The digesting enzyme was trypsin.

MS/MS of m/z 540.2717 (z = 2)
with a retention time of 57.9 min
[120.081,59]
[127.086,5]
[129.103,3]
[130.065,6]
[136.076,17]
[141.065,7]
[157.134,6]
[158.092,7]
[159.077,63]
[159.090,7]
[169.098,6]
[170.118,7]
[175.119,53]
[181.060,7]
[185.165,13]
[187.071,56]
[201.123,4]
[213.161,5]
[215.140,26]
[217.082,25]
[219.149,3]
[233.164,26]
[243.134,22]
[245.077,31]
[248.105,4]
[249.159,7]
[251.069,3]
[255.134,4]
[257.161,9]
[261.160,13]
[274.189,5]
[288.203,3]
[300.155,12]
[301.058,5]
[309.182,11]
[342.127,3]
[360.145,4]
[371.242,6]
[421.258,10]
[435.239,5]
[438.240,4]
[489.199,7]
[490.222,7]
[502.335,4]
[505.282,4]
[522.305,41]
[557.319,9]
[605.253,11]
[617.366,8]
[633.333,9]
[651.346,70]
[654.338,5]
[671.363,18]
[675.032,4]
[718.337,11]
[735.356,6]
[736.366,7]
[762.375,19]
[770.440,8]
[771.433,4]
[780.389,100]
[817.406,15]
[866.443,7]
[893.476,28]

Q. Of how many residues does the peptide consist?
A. Number of residues: 9.

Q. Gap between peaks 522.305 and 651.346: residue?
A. Taking the difference yields 129.041, in agreement with glutamate (E), residue mass 129.043.

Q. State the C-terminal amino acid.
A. That is arginine (R).

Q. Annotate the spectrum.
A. immonium F = 120.081 | y1-NH3+ = 158.092 | a2+ = 159.077 | y1+ = 175.119 | b2+ = 187.071 | int. LE-CO = 215.140 | int. LE = 243.134 | y2-NH3+ = 257.161 | y2+ = 274.189 | b3+ = 300.155 | y3+ = 421.258 | y7-H2O++ = 438.240 | y4-NH3+ = 505.282 | y4+ = 522.305 | y5-H2O+ = 633.333 | y5+ = 651.346 | y6-H2O+ = 762.375 | y6+ = 780.389 | y7+ = 893.476

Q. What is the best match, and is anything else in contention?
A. {"DALEETFVR": "99%"}

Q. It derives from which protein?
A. Pre-mRNA-splicing factor SYF1 (PTSG_07671, F2UHF7, Salpingoeca rosetta), residues 80 to 88.